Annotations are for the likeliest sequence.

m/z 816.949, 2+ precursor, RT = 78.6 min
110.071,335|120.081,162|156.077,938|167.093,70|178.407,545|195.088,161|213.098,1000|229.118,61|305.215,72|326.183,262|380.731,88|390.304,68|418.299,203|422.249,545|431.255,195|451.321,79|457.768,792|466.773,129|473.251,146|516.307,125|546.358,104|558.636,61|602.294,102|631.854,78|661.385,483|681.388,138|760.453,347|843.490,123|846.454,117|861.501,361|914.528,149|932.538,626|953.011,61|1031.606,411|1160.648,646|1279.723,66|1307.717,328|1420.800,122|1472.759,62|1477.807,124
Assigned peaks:
- y1, 156.077
- y2, 213.098
- y3, 326.183
- y4, 473.251
- y5, 602.294
- b1, 418.299
- b3, 546.358
- b4, 661.385
- b5, 760.453
- b6, 861.501
- b7, 932.538
- b8, 1031.606
- b9, 1160.648
- b10, 1307.717
- b11, 1420.800
- y2-H2O, 195.088
- b6-H2O, 843.490
- b7-H2O, 914.528
- a1, 390.304
- a10, 1279.723
- int. VE, 229.118
- imm H, 110.071
- imm F, 120.081
- whole tag, 305.215
Ranked matches:
1) [TMTpro]-LGADVTAVEFLGH, 99%
Modifications: a TMTpro tag on the N-terminus | Formula: C68[13C]7H118N16[15N]2O22 | Calculated mass: 1631.8844 Da | Explained intensity: 69% | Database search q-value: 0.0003 | Source protein: Dihydrolipoyl dehydrogenase, mitochondrial (DLD, P09622) | Position in protein: 235-247 | Organism: Homo sapiens | Neutral mass: 1631.883 Da

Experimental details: The material is from Homo sapiens. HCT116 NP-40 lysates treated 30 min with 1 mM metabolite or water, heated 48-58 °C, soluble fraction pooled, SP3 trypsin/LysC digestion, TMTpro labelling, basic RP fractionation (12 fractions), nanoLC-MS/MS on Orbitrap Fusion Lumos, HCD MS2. The sample: strain: HCT116; material: cell lysate; extract: soluble fraction after 48-58 °C heat gradient; multiplexed treatments: water control, O-acetyl-ADP-ribose, ADP-ribose, nicotinamide, NAD, AMP (1 mM each). The digest was prepared with trypsin. Spectra from Orbitrap Fusion Lumos, fragmentation method HCD.